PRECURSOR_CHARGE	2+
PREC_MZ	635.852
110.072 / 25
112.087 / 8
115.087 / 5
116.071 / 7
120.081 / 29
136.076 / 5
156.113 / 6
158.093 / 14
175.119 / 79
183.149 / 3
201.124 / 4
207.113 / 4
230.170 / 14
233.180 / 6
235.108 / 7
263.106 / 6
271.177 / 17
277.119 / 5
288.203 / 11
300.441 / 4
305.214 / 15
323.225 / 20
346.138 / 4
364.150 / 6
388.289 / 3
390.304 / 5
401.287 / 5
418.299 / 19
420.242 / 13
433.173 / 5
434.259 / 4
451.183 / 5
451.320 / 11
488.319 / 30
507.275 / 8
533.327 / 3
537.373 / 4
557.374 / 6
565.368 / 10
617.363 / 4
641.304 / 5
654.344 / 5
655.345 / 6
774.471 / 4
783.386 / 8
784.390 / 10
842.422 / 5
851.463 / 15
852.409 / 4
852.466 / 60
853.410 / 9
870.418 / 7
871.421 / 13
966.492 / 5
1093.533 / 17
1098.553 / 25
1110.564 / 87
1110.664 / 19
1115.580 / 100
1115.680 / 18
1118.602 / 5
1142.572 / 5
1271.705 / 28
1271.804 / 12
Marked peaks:
175.119 → y1 +R
288.203 → y2 +L
401.287 → y3 +I
488.319 → y4 +S
617.363 → y5 +E
851.463 → y7 +SF
420.242 → b1 +(+304.21)-D
507.275 → b2 +S
654.344 → b3 +F
783.386 → b4 +E
870.418 → b5 +S
158.093 → y1-NH3
271.177 → y2-NH3
852.409 → b5-H2O
842.422 → a5
346.138 → internal SFE-H2O
364.150 → internal SFE
451.183 → internal SFES
112.087 → immonium R-NH3
120.081 → immonium F
305.214 → tag ion
Suggested sequence: (+304.21)-DSFESILR
Reliability: 99%
Mods: a TMTpro tag on the N-terminus | Chemical formula: C50[13C]7H92N12[15N]2O18 | Monoisotopic mass: 1269.6890 Da | Intensity explained: 32% | Bonds covered: 7 of 7 | Precursor neutral mass: 1269.689 Da | Order not fixed by the main ion series: none

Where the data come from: The material is from Homo sapiens. The protease here was trypsin. Mass spectrometer used: Q Exactive HF-X. Where isotope peaks gave a fragment's charge, it was converted to its singly charged m/z.